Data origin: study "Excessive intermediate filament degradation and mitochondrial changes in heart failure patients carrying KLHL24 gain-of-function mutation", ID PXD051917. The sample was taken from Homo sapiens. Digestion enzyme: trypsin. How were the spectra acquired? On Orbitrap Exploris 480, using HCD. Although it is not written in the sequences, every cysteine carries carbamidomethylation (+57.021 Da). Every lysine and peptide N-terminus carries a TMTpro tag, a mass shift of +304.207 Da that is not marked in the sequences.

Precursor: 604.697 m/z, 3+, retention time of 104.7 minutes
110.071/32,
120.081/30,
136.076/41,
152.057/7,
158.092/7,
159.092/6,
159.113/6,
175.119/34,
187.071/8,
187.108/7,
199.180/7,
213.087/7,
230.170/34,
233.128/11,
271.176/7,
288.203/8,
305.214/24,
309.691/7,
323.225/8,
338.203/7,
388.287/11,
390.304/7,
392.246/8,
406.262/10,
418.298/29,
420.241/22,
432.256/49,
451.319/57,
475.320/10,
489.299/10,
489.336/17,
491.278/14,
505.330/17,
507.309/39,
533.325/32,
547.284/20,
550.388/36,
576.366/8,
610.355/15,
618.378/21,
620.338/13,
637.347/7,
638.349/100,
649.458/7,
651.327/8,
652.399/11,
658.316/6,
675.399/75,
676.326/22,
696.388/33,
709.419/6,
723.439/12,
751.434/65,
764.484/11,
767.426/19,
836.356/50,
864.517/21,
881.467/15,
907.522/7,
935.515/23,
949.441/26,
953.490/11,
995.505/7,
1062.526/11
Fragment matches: imm(Y) 136.076; tag ion 305.214; a1 390.304; b1 418.298; y1 451.319; b2 489.336; y2 550.388; b3 618.378; y3 649.458; b4 675.399; y4 764.484; a6 907.522; b6 935.515
ID: IAEGPYIDVVK
Posterior probability: 99%
Mods: only the fixed ones
Molecular formula: C72[13C]14H140N14[15N]4O23
Calculated mass: 1811.0690 Da
Intensity explained: 27%
Cleavages seen: 9 of 10
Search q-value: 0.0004
Protein: Sorting nexin-14 (SNX14, Q9Y5W7)
Position in protein: 422-432
Residues whose order the peaks leave open: P5-Y6